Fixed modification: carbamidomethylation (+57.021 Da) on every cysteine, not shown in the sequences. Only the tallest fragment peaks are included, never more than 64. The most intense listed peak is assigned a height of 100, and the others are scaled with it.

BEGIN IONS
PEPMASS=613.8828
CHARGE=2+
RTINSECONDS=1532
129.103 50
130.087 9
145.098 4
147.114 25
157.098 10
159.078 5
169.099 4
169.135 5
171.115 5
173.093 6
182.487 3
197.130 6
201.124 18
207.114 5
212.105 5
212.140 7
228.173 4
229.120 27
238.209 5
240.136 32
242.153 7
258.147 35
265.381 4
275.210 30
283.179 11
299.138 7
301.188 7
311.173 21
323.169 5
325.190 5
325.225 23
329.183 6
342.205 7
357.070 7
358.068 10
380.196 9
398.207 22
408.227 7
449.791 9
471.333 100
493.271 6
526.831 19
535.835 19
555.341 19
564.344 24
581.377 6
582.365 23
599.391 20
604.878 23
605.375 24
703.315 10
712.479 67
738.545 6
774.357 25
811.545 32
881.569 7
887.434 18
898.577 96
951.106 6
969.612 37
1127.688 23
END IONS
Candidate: VGTASVLQPVKK
How sure: confident, 99%
Intensity explained: 79%
Source protein: Transcriptional regulator QRICH1 (QRICH1, Q2TAL8)
Position in protein: 236-247
Protein's organism: Homo sapiens
Neutral mass: 1225.751 Da
Order not fixed by the main ion series: P9-V10
Peaks accounted for: 147.114 is y(1), 275.210 is y(2), 471.333 is y(4), 599.391 is y(5), 712.479 is y(6), 811.545 is y(7), 898.577 is y(8), 449.791 is y(8)²⁺, 969.612 is y(9), 535.835 is y(10)²⁺, 1127.688 is y(11), 564.344 is y(11)²⁺, 157.098 is b(2), 258.147 is b(3), 329.183 is b(4), 130.087 is y(1)-NH3, 582.365 is y(5)-NH3, 526.831 is y(10)-H2O²⁺, 555.341 is y(11)-H2O²⁺, 240.136 is b(3)-H2O, 311.173 is b(4)-H2O, 398.207 is b(5)-H2O, 129.103 is a(2), 301.188 is a(4), 604.878 is precursor-H2O²⁺, 605.375 is precursor-NH3²⁺, 145.098 is int. TA-CO, 159.078 is int. GT, 169.135 is int. PV-CO, 173.093 is int. TA, 197.130 is int. PV, 228.173 is int. VK, 242.153 is int. LQ, 325.190 is int. QPV, 325.225 is int. PVK

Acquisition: Taxon: Homo sapiens. Cleaved with trypsin. Fragmentation by HCD.